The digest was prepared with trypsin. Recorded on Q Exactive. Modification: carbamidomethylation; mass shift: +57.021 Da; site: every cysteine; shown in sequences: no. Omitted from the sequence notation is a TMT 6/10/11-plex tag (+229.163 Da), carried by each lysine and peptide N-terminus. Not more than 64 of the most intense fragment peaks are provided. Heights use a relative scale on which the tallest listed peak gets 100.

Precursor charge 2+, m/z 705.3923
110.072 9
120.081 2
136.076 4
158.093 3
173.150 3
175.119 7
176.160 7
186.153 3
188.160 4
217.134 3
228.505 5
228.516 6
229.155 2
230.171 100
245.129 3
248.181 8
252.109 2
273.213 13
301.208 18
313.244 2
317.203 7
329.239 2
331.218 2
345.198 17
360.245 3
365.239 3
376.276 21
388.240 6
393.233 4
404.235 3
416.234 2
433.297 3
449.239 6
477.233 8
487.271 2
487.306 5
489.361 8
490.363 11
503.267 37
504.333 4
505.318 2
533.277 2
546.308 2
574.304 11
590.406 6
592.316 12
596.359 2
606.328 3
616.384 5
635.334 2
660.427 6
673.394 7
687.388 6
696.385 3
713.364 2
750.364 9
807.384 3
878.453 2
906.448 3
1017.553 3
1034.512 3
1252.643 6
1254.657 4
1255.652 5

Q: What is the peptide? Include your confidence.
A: {"YNQDGVQK": "98%"}

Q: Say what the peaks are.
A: Y immonium 136.076, cleaved tag 230.171, a1 365.239, y1 376.276, b1 393.233, y2-17 487.306, y2 504.333, b3 635.334, y4 660.427, precursor-18^2+ 696.385, b4 750.364, b5 807.384, a6 878.453, b6 906.448, y7 1017.553, b7 1034.512

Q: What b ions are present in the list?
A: b1, b3, b4, b5, b6 and b7.